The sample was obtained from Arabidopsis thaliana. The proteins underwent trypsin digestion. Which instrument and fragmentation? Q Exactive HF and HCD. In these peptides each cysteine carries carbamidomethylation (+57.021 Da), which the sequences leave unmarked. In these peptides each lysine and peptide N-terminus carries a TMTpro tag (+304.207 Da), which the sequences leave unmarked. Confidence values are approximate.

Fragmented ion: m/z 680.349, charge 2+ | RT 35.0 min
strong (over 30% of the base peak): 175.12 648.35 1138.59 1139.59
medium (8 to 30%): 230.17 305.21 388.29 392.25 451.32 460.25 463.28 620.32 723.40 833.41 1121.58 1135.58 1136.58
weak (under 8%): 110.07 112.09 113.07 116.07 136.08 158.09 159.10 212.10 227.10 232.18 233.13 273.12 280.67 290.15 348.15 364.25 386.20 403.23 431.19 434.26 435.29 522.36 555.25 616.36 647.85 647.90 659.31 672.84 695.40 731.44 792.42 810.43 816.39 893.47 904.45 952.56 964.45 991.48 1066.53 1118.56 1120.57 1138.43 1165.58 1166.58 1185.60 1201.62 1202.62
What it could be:
- SAPYSM[Oxidation]IDR [secure]
Formula: C52[13C]7H95N13[15N]2O19S
Calculated mass: 1358.6825 Da
Matched intensity: 48%
Order not shown by the fragments: P3-Y4
Peaks accounted for: 112.09 imm R-NH3, 136.08 imm Y, 158.09 y1-NH3, 175.12 y1, 273.12 y2-NH3, 290.15 y2, 305.21 whole tag, 348.15 internal PYS, 364.25 a1, 386.20 y3-NH3, 392.25 b1, 403.23 y3, 435.29 a2, 463.28 b2, 648.35 precursor-CH4SO^2, 695.40 a4, 723.40 b4, 792.42 b5-H2O, 810.43 b5, 833.41 y7-CH4SO, 893.47 b6-CH4SO, 904.45 y8-CH4SO, 1121.58 b8-CH4SO